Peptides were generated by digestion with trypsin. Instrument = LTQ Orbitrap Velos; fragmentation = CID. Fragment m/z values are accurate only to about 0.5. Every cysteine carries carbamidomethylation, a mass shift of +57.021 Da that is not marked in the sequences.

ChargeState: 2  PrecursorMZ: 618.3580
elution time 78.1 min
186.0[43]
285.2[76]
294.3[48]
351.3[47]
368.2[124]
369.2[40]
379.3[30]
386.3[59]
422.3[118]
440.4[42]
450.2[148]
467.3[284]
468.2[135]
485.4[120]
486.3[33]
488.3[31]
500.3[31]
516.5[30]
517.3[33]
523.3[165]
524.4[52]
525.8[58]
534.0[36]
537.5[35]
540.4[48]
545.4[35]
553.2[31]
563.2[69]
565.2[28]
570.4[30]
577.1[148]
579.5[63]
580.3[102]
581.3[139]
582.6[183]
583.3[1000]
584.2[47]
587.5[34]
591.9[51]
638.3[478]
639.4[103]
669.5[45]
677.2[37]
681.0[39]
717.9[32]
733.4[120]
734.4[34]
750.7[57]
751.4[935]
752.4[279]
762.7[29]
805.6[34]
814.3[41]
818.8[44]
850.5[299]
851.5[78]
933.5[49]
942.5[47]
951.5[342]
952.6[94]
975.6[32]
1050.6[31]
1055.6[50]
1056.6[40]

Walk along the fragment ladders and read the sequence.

The precursor at m/z 618.3580 with charge 2+ has a neutral mass of 1234.701 Da.

From the C-terminus, the y series, with water plus one proton (19.018) as its origin:
y2 294.3: +275.3 = perhaps C(+57.02) + D, or F + K/Q, or K/Q + M(+15.99) (order unknown)
y3 422.3: +128.0 = K/Q
y4 523.3: +101.0 = T
y5 638.3: +115.0 = D
y6 751.4: +113.1 = L/I
y7 850.5: +99.1 = V
y8 951.5: +101.0 = T
y9 1050.6: +99.1 = V
From the end of the y ladder to the whole peptide (MH+): 185.1 = perhaps A + N, or G + K/Q (order unknown)

Beginning at a proton (1.007), read the b ions from the N-terminus:
b2 186.0: +185.0 = perhaps A + N, or G + K/Q (order unknown)
b3 285.2: +99.2 = V
b4 386.3: +101.1 = T
b5 485.4: +99.1 = V
b? 814.3: +328.9 = a gap that this step does not resolve
b? 942.5: +128.2 = K/Q
b? 1055.6: +113.1 = L/I
MH+ - H2O - last b ion: 162.1 = a gap that this step does not resolve

Sequence with mass gaps: (185.0 Da)VTVLDT(K/Q)L(162.1 Da). Mass does not tell L from I, so L stands for either.

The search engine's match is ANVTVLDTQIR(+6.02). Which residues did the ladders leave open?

AN weighs 185.080, for the gap of 185.0.
R(+6.02) weighs 162.121, for the gap of 162.1.
Total: 1234.698 Da calculated, 1234.701 Da from the precursor.

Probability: 0.99
Interpreted peaks: 294.3 = y2, 422.3 = y3, 523.3 = y4, 638.3 = y5, 751.4 = y6, 850.5 = y7, 951.5 = y8, 1050.6 = y9, 525.8 = y9++, 186.0 = b2, 285.2 = b3, 386.3 = b4, 485.4 = b5, 814.3 = b8, 942.5 = b9, 1055.6 = b10, 733.4 = y6-H2O, 933.5 = y8-H2O, 368.2 = b4-H2O, 580.3 = b6-H2O, 581.3 = b6-NH3, 467.3 = b5-H2O or y8-H2O++, 486.3 = b5 M+1, 524.4 = y4 M+1, 639.4 = y5 M+1, 752.4 = y6 M+1, 851.5 = y7 M+1, 952.6 = y8 M+1, 1056.6 = b10 M+1